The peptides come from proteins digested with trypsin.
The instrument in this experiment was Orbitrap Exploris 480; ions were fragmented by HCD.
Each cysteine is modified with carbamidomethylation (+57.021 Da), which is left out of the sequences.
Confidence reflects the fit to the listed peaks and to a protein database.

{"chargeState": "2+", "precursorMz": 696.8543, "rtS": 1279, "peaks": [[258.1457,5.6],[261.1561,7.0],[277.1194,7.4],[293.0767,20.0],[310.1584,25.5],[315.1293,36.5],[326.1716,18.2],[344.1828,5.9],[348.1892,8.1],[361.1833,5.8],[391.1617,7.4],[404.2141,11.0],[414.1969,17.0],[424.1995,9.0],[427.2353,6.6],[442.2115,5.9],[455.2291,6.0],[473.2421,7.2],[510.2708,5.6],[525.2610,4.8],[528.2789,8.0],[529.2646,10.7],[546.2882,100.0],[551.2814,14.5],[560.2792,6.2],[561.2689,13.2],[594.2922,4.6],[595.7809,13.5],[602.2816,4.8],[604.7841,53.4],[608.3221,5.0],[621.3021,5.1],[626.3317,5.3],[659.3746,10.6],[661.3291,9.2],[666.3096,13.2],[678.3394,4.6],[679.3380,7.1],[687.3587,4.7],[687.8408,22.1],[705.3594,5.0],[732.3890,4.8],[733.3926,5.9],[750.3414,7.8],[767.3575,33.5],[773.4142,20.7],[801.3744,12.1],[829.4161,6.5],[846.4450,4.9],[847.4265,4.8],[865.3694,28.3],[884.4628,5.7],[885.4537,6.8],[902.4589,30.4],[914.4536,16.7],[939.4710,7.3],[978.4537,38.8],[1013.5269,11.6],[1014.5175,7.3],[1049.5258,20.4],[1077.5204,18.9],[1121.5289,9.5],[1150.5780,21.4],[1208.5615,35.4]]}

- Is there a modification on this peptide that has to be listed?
  No, none to report.

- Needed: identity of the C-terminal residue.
  It is lysine (K).

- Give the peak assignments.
  261.1561,y2
326.1716,b3-H2O
344.1828,b3
348.1892,y3
391.1617,internal FEN
473.2421,b4-H2O
525.2610,y9 2+
528.2789,y5-H2O
529.2646,y5-NH3
546.2882,y5
602.2816,b5-H2O
659.3746,y6
687.8408,precursor-H2O 2+
773.4142,y7
829.4161,b7-H2O
847.4265,b7
902.4589,y8
1049.5258,y9
1150.5780,y10

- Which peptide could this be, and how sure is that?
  {"ELTFENIPTSNK": "99%"}